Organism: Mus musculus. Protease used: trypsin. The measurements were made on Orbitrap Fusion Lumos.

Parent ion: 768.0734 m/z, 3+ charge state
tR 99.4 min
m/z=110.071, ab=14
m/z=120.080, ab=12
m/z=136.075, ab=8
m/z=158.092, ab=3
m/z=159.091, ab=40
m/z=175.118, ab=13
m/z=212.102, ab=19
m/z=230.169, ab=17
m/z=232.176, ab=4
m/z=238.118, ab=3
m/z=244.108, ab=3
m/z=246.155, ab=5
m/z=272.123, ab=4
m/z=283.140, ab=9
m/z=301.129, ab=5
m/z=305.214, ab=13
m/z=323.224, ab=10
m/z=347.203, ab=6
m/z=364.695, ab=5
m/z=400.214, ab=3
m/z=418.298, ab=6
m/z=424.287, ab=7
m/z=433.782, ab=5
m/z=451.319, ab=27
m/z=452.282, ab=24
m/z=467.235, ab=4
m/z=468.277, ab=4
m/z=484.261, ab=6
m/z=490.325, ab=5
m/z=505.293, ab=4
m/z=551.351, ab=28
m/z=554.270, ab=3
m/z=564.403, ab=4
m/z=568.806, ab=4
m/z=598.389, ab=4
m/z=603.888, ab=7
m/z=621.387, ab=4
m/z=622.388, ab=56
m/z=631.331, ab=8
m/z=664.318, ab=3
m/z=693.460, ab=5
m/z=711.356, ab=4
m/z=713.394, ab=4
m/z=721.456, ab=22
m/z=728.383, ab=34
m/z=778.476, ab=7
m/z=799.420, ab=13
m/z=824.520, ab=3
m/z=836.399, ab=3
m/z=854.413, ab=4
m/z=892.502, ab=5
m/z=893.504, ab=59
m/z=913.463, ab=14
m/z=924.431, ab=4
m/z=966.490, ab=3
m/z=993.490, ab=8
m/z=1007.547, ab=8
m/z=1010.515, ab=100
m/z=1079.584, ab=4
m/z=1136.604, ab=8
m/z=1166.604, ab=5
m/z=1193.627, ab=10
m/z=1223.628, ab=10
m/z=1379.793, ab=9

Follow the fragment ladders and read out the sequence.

Precursor (3+) at m/z 768.0734: neutral mass 2301.198 Da.

We read the y series from the C-terminus, starting from water plus a proton (19.018):
y1 175.118: +156.100 = R
y2 246.155: +71.037 = A
y3 347.203: +101.048 = T
y4 484.261: +137.058 = H
y5 631.331: +147.070 = F
y6 728.383: +97.052 = P
y7 799.420: +71.037 = A
y8 913.463: +114.043 = N
y9 1010.515: +97.052 = P
y ion 1166.604: +156.089 = a gap, perhaps R, or G + V
y ion 1223.628: +57.024 = G
From the last y ion to the intact peptide (MH+): 1078.58 = a gap, left open

b ions in order from the N-terminus, measured from a proton (1.007):
b1 452.282: +451.275 = F with the terminal +304.21
b2 551.351: +99.069 = V
b3 622.388: +71.037 = A
b4 721.456: +99.068 = V
b5 778.476: +57.020 = G
b6 893.504: +115.028 = D
b7 1079.584: +186.080 = W
b8 1136.604: +57.020 = G
b9 1193.627: +57.023 = G

Across the two ladders, b 1193.627 to the complement of y 1010.515: 99.07 = V

The peptide comes out as (tmtpro)-FVAVGDWGGVPNAPFHTAR, calculated mass 2301.198 Da.

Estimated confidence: very strong, 99%
Peak annotations: 110.071 [imm H]; 120.080 [imm F]; 158.092 [y1-NH3]; 159.091 [imm W]; 175.118 [y1]; 212.102 [internal PN]; 244.108 [internal WG]; 246.155 [y2]; 272.123 [internal VGD]; 283.140 [internal PNA]; 301.129 [internal WGG]; 305.214 [tag ion]; 347.203 [y3]; 364.695 [y6^2]; 400.214 [y7^2]; 424.287 [a1]; 452.282 [b1]; 467.235 [y4-NH3]; 484.261 [y4]; 551.351 [b2]; 554.270 [internal PFHTA]; 622.388 [b3]; 631.331 [y5]; 664.318 [internal PNAPFH]; 693.460 [a4]; 711.356 [y6-NH3]; 721.456 [b4]; 728.383 [y6]; 778.476 [b5]; 799.420 [y7]; 893.504 [b6]; 913.463 [y8]; 993.490 [y9-NH3]; 1010.515 [y9]; 1079.584 [b7]; 1136.604 [b8]; 1166.604 [y11]; 1193.627 [b9]; 1223.628 [y12]